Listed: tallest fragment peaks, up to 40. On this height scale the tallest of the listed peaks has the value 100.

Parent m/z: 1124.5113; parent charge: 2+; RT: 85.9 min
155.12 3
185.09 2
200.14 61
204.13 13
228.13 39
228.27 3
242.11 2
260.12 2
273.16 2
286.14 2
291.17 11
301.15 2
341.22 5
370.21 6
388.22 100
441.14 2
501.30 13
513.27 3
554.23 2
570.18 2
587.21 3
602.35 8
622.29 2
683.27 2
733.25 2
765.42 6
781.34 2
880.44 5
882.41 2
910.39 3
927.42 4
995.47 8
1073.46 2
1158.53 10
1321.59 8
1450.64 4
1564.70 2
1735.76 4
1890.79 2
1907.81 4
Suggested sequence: (cam)-GLLGDGNNEYYDDYTLPSGK (medium, 65%)
Fragment ions: y2 (204.13); y3 (291.17); y4 (388.22); y5 (501.30); y6 (602.35); y7 (765.42); y8 (880.44); y9 (995.47); y10 (1158.53); y11 (1321.59); y12 (1450.64); y13 (1564.70); y15 (1735.76); y17 (1907.81); b2 (228.13); b3 (341.22); b5 (513.27); b9 (927.42); y3-H2O (273.16); y4-H2O (370.21); y17-NH3 (1890.79); b8-NH3 (781.34); b9-NH3 (910.39); b10-NH3 (1073.46); a2 (200.14); PS internal (185.09); PSG internal (242.11); LGD internal (286.14)

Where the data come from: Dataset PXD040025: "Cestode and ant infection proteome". Species: Temnothorax nylanderi. The proteins underwent trypsin digestion. Fragmentation was carried out by HCD, with Q Exactive HF as the instrument.